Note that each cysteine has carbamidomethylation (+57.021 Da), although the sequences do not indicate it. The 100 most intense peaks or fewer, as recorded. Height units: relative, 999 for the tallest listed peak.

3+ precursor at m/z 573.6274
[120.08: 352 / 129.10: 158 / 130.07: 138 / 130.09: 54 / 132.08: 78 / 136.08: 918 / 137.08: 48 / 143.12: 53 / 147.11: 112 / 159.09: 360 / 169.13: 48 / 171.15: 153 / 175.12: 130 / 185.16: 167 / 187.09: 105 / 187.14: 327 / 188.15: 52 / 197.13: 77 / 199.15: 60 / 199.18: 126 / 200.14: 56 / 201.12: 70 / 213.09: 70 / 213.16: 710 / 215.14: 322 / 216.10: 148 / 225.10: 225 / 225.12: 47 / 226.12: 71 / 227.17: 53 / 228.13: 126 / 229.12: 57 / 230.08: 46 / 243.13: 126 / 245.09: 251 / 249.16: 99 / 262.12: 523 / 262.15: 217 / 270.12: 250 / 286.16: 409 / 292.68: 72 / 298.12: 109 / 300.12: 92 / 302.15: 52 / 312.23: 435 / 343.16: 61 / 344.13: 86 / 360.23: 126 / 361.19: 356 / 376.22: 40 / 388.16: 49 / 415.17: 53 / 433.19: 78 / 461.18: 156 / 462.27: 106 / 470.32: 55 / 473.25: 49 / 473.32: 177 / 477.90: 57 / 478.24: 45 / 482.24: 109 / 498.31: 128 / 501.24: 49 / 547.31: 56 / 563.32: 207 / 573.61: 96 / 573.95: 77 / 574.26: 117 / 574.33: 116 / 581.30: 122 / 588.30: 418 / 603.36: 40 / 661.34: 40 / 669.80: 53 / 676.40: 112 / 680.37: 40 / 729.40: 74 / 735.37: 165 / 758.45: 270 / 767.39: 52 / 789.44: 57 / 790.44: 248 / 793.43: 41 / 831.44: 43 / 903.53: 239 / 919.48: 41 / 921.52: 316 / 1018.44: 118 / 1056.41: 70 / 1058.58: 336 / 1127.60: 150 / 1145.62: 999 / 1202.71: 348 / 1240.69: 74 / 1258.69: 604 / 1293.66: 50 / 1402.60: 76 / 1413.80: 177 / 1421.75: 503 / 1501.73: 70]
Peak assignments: 147.11 = y1+, 360.23 = y3+, 473.32 = y4+, 758.45 = y7+, 921.52 = y8+, 1058.58 = y9+, 1145.62 = y10+, 1258.69 = y11+, 1421.75 = y12+, 298.12 = b2+, 461.18 = b3+, 1018.44 = b8+, 129.10 = y1-H2O+, 130.09 = y1-NH3+, 292.68 = y5-H2O++, 1127.60 = y10-H2O+, 1240.69 = y11-H2O+, 270.12 = a2+, 433.19 = a3+, 388.16 = int(SHY), 501.24 = int(YLSH), 136.08 = immonium Y, 159.09 = immonium W, 137.08 = immonium Y iso1
Peptide call: [Gln->pyro-Glu]-QWYLSHYGVELGRK
Est. probability: 99%
PTMs: cyclisation to pyroglutamate on the N-terminus
Theoretical neutral mass: 1717.8576 Da
Precursor error: +1.6 ppm
Source protein: Small ribosomal subunit protein eS8z (RPS8A, Q93VG5)
Position in protein: 112-125
Species: Arabidopsis thaliana
Precursor neutral mass: 1717.860 Da
Residues whose order the peaks leave open: Q1-W2, V9-E10, G12-R13

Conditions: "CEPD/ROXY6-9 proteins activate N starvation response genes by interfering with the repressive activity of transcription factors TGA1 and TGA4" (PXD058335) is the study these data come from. organism=Arabidopsis thaliana. Experimental condition: strain: Col-0; material: root; treatment: biotin 150 µM, 1 h; extract: streptavidin pull-down of biotinylated proteins. The digest was prepared with trypsin. The instrument used was Q Exactive HF. Fragments with a clear isotope pattern were recalculated as singly charged ions.